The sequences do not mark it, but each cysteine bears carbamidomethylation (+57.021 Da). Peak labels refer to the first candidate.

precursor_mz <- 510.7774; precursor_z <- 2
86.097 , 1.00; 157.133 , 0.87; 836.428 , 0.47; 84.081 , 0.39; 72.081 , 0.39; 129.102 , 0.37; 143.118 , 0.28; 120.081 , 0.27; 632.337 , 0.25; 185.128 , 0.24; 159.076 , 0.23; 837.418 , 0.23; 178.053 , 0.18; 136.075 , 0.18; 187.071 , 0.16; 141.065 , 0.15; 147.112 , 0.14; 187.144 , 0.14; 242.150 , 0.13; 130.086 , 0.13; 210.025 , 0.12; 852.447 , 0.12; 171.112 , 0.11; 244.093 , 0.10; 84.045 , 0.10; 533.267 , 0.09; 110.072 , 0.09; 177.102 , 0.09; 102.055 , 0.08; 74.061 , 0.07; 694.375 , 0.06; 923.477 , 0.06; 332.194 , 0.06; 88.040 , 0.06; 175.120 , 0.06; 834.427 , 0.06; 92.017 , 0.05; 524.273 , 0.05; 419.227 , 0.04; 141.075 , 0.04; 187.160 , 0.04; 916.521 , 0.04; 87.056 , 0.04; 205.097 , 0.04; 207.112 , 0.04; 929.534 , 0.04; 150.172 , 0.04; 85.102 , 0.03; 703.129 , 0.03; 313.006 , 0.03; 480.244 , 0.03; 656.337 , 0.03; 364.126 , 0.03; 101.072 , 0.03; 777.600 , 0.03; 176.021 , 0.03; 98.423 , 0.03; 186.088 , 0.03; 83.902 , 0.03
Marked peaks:
immonium V	72.081
immonium K-NH3	84.081
immonium L/I	86.097
immonium N	87.056
immonium F	120.081
y1-H2O	129.102
y1-NH3	130.086
int LG-CO	143.118
y1	147.112
a2	157.133
int LG	171.112
int GF-CO	177.102
b2	185.128
int NA	186.088
int GF	205.097
b3	242.150
y3	332.194
y4	419.227
y5	533.267
y6	632.337
y8	836.428
Best hit: ALGFVNSNAK
Confidence: secure
Modifications: none
Formula: C45H73N13O14
Bond coverage: 7 of 9
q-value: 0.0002
Source protein: Six-hairpin glycosidase (Fjoh_4086, A5FCH4)
Observed mass: 1019.540 Da
Order not shown by the fragments: A1-L2, N8-A9

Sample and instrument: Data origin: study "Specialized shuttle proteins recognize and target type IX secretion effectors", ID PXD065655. Sample from Flavobacterium johnsoniae. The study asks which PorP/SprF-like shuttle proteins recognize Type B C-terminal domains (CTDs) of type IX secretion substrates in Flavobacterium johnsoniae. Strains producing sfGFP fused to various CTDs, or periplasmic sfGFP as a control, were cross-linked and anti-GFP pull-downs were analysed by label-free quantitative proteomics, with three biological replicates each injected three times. Sample details: strain: CJ1827 (streptomycin-resistant derivative of ATCC 17061); material: cell lysate; medium: Casitone Yeast Extract (CYE); extract: anti-GFP co-immunoprecipitation after DSSO cross-linking. Protease: trypsin. MS used: Q Exactive Plus. Where isotope peaks gave a fragment's charge, it was converted to its singly charged m/z.